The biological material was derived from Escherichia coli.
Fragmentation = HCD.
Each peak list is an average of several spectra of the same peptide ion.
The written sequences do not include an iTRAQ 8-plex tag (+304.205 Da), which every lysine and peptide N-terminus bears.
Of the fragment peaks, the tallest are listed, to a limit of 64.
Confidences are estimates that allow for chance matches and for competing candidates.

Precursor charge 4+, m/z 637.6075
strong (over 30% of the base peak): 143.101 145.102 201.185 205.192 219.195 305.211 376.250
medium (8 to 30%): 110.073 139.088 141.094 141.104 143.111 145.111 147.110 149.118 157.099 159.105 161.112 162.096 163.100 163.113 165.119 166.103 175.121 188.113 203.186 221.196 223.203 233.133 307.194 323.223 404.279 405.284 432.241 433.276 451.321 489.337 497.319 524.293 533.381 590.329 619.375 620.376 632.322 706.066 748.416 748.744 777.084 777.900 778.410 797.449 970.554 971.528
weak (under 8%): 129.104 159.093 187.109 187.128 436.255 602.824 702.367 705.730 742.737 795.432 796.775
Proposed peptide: QAGKPYDKDAEWAR, probable
Modifications: only the fixed ones
Calculated mass: 2546.4009 Da
Share of listed intensity explained: 18%
Bond coverage: 6 of 13
From protein: Anhydro-N-acetylmuramic acid kinase (anmK, P77570)
Position in protein: 202-215
Stretches of unproven order: A2-K4, P5-D7, K8-D9, A10-E11, W12-A13
Annotated peaks: 159.093 immonium W | 175.121 y1 | 305.211 intact tag | 405.284 a1 | 432.241 y3 | 433.276 b1 | 497.319 b4(2+) | 590.329 y7(2+) | 632.322 y5 | 705.730 y13(3+) | 706.066 b11(3+) | 777.900 y10(2+) | 778.410 y10(2+) iso1